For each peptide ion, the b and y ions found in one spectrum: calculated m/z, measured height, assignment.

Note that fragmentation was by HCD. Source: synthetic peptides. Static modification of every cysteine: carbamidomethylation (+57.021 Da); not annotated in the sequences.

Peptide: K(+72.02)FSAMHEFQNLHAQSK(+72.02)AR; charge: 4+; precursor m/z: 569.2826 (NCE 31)
175.1190 56 y1
246.1561 20 y2
348.1918 28 b2
387.6838 9 b6++
435.2330 30 y7++
446.2722 11 y3
452.2051 22 b7++
533.3042 50 y4
546.6096 50 y13+++
589.7686 5 b9++
590.2898 39 y14+++
612.8258 12 y10++
637.3014 18 b5
642.9795 97 y16+++
646.7900 14 b10++
661.3628 24 y5
686.3600 60 y11++
692.0023 11 y17+++
732.3999 100 y6
750.8813 37 y12++
771.8616 6 b12++
819.4108 72 y13++
869.4588 45 y7
884.9310 17 y14++
903.4029 6 b7
982.5428 3 y8
1096.5858 7 y9
1292.5729 5 b10

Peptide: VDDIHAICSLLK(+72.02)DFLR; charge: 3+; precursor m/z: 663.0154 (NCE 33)
175.1190 100 y1
215.1026 14 b2
218.1394 9 y3++
435.2714 22 y3
462.7158 15 b8++
550.2984 58 y4
651.3097 14 b6
750.4145 80 y5
764.3937 32 b7
863.4985 71 y6
1063.6146 10 y8

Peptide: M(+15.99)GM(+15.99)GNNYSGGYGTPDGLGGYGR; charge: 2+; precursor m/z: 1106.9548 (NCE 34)
175.1190 12 y1
205.0641 13 b2
232.1404 15 y2
352.0995 13 b3
395.2037 9 y3
409.1210 4 b4
452.2252 11 y4
509.2467 44 y5
523.1639 6 b5
622.3307 6 y6
637.2068 6 b6
679.3522 100 y7
891.4319 86 y9
992.4796 8 y10
1049.5011 39 y11
1212.5643 12 y12
1269.5858 21 y13
1326.6073 33 y14
1413.6393 48 y15
1576.7026 18 y16
1690.7456 5 y17

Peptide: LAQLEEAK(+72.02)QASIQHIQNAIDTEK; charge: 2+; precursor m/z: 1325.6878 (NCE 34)
147.1128 33 y1
185.1284 32 b2
276.1554 9 y2
313.1870 100 b3
377.2031 44 y3
426.2711 21 b4
492.2300 50 y4
555.3137 18 b5
605.3141 18 y5
676.3512 31 y6
684.3563 19 b6
755.3934 20 b7
790.3941 26 y7
918.4527 28 y8
955.5095 19 b8
1031.5367 30 y9
1168.5957 44 y10
1169.5979 21 y20++
1296.6543 12 y11
1409.7383 13 y12
1496.7704 23 y13
1567.8075 27 y14